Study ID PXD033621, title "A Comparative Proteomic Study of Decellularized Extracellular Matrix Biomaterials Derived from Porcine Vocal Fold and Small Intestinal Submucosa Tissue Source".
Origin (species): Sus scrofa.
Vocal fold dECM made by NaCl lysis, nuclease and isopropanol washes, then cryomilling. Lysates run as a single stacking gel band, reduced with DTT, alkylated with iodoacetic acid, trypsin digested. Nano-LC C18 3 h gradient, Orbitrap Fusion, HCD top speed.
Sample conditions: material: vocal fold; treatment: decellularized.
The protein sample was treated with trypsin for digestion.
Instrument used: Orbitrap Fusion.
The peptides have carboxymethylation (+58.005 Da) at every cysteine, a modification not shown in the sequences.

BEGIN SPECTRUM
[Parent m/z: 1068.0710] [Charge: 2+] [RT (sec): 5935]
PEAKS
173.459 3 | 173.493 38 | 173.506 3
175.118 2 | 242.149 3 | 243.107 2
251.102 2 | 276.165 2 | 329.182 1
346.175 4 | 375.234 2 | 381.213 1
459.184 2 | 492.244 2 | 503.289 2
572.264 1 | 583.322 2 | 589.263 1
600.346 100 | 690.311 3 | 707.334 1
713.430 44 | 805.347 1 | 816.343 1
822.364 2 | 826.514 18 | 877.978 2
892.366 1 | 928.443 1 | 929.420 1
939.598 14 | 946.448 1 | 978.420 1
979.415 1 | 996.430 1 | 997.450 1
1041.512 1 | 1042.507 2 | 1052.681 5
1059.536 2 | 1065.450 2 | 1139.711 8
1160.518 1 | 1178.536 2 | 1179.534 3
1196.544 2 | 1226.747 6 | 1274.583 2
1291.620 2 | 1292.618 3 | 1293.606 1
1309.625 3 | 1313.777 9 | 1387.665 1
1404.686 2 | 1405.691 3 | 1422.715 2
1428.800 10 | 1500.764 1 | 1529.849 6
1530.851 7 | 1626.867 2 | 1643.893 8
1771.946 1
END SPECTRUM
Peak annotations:
- y1 +R, 175.118
- y2 +T, 276.165
- y3 +V, 375.234
- y4 +Q, 503.289
- y5 +P, 600.346
- y6 +I, 713.430
- y7 +I, 826.514
- y8 +L, 939.598
- y9 +L, 1052.681
- y10 +S, 1139.711
- y11 +S, 1226.747
- y12 +S, 1313.777
- y13 +D, 1428.800
- y14 +T, 1529.849
- y15 +N, 1643.893
- y16 +Q, 1771.946
- b2 +YS, 251.102
- b4 +IQ, 492.244
- b6 +NT, 707.334
- b7 +D, 822.364
- b9 +SS, 996.430
- b11 +SL, 1196.544
- b12 +L, 1309.625
- b13 +I, 1422.715
- y5-17, 583.322
- y15-17, 1626.867
- b3-18, 346.175
- b5-17, 589.263
- b6-17, 690.311
- b8-17, 892.366
- b9-18, 978.420
- b10-18, 1065.450
- b11-18, 1178.536
- b12-18, 1291.620
- b13-18, 1404.686
- b13-17, 1405.691
- int(IQ), 242.149
- int(QN), 243.107
- int(SIQ), 329.182
- int(QNTD), 459.184
- b9-18 M+1, 979.415
- b11-18 M+1, 1179.534
- b12-18 M+1, 1292.618
- y14 M+1, 1530.851
Shortlist:
1. YSIQNTDSSSLLIIPQVTR - very strong, 99%
Modifications: none
Theoretical neutral mass: 2134.1270 Da
Error: +0.2 ppm
Matched intensity: 81%
Backbone bonds with an ion: 17 of 18
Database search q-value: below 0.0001
Residues the ladder does not order: Y1-S2